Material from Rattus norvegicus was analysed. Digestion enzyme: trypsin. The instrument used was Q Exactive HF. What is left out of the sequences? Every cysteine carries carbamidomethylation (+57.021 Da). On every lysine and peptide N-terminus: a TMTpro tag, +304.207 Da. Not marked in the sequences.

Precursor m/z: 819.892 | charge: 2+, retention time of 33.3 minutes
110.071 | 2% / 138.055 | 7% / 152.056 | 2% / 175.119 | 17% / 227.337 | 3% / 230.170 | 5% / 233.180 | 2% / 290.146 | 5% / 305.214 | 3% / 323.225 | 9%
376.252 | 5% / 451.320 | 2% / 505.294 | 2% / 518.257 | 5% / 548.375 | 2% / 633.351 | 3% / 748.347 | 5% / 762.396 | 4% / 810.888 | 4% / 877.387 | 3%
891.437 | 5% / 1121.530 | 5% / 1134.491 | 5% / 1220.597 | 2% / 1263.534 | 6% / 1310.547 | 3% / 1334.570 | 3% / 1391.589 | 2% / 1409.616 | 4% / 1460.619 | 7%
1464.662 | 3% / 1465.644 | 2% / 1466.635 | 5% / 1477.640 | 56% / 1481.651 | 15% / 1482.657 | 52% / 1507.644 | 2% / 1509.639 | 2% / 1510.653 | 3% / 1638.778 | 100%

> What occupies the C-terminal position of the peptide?
Arginine, R.

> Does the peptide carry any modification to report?
No reportable modification.

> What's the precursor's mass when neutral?
1637.769 Da, obtained as 2 × (m/z − 1.00728).

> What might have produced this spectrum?
AEQEETEVEDR (99%)

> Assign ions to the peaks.
175.119 -> y1+, 290.146 -> y2+, 305.214 -> whole tag, 376.252 -> b1+, 505.294 -> b2+, 518.257 -> y4+, 633.351 -> b3+, 748.347 -> y6+, 762.396 -> b4+, 810.888 -> prec-H2O++, 877.387 -> y7+, 891.437 -> b5+, 1121.530 -> b7+, 1134.491 -> y9+, 1220.597 -> b8+, 1263.534 -> y10+, 1464.662 -> b10+, 1638.778 -> prec+

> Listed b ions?
b1, b2, b3, b4, b5, b7, b8 and b10.

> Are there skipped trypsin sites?
None were missed.

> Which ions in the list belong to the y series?
y1, y2, y4, y6, y7, y9 and y10.